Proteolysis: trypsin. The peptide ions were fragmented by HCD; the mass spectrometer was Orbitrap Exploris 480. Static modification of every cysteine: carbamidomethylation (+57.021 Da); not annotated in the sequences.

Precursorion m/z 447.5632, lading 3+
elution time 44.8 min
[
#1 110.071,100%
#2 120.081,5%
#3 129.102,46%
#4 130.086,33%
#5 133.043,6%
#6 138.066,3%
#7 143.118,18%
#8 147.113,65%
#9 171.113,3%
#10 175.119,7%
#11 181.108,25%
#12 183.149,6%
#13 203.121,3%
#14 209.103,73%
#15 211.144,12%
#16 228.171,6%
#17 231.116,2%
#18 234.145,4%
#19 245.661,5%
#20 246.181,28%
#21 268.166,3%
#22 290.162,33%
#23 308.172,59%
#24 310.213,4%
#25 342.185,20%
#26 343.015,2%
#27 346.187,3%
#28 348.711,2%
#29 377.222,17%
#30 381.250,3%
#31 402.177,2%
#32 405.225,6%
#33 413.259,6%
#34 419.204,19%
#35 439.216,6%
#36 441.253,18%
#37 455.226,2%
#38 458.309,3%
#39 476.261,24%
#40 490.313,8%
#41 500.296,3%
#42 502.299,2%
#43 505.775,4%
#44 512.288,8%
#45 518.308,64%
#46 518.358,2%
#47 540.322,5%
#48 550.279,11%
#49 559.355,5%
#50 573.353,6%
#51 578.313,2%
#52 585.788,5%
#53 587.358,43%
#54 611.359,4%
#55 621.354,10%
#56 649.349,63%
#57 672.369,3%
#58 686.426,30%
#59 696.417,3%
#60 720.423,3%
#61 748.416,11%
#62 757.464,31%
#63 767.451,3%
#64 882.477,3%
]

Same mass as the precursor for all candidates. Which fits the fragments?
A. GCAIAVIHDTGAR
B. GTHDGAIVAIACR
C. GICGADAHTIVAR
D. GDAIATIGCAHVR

C
Matches (b and y ions) = 2 for A, 1 for B, 10 for C and 1 for D.

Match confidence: near certain, 99%
Matched peaks: 110.071 = immonium H | 133.043 = immonium C(cam) | 143.118 = a2 | 171.113 = b2 | 175.119 = y1 | 348.711 = y6²⁺ | 458.309 = y4 | 505.775 = y10²⁺ | 559.355 = y5 | 585.788 = y11²⁺ | 696.417 = y6 | 767.451 = y7 | 882.477 = y8
Probably mixed in: HAVPIMVK, charge 2, m/z 447.77; its peaks: 147.113 = y1 | 209.103 = b2 | 246.181 = y2 | 308.172 = b3 | 377.222 = y3 | 405.225 = b4 | 518.308 = b5 | 587.358 = y5 | 649.349 = b6 | 686.426 = y6 | 748.416 = b7 | 757.464 = y7